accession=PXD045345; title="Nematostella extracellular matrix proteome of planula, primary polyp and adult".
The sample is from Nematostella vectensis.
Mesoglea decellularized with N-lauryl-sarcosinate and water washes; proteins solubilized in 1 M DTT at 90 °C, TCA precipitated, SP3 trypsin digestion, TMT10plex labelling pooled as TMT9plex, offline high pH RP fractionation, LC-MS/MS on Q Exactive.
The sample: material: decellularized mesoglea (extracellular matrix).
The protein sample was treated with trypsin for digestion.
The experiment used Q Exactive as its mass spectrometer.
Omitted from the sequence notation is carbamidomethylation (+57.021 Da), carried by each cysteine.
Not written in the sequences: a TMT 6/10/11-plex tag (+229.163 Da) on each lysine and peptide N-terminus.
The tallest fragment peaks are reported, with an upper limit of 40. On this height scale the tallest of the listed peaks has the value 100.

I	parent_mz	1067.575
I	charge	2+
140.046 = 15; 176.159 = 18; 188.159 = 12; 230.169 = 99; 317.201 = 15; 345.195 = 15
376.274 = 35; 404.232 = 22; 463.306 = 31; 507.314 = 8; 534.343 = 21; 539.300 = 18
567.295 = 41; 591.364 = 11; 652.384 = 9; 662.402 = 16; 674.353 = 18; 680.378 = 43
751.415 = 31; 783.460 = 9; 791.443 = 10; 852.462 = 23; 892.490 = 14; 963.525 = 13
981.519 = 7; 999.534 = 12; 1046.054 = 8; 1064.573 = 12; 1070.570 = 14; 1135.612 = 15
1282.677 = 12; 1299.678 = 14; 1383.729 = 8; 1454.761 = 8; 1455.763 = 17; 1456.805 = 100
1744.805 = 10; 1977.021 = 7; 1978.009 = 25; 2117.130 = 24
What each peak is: 376.27 -> y1 +K, 463.31 -> y2 +S, 534.34 -> y3 +A, 662.40 -> y4 +Q, 791.44 -> y5 +E, 892.49 -> y6 +T, 963.53 -> y7 +A, 1064.57 -> y8 +T, 1135.61 -> y9 +A, 1282.68 -> y10 +F, 1383.73 -> y11 +T, 1454.76 -> y12 +A, 317.20 -> b1 +S, 404.23 -> b2 +S, 567.30 -> b3 +Y, 680.38 -> b4 +L, 751.42 -> b5 +A, 852.46 -> b6 +T, 999.53 -> b7 +F, 1070.57 -> b8 +A, 981.52 -> b7-H2O, 539.30 -> a3, 652.38 -> a4, 230.17 -> cleaved tag
Sequences that fit: {"SSYLATFATATEQASK": 0.99}
Elemental formula: C89[13C]8H154N20[15N]2O31; Calculated mass: 2133.1359 Da; Share of listed intensity explained: 63%; Bond coverage: 15 of 15; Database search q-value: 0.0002; Measured neutral mass: 2133.135 Da